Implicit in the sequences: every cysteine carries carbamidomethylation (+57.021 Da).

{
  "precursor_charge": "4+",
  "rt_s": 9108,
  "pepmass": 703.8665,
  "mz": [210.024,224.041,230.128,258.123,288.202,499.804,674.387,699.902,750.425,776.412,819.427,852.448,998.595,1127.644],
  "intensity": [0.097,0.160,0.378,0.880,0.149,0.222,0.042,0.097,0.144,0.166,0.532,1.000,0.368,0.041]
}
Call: AWVEGERADEGLTTGIEPVKTVGELR
Certainty: 0.90
PTMs: none; Formula: C122H198N34O42; Calculated mass: 2811.4403 Da; Backbone bonds with an ion: 9 of 25; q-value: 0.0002
Fragment ions:
a2: 230.128
b2: 258.123
y2: 288.202
y9^2: 499.804
y6: 674.387
y13^2: 699.902
y14^2: 750.425
y22^3: 776.412
y23^3: 819.427
y24^3: 852.448
y9: 998.595
y10: 1127.644

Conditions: The sample was prepared from Pseudomonas putida KT2440. Recorded for this sample: strain: PaW85 (KT2440 isogenic); material: whole cells; genotype: wild type; medium: M9 glucose + casamino acids; time: mid-log phase. Proteins were proteolysed with trypsin. Data were collected on LTQ Orbitrap XL.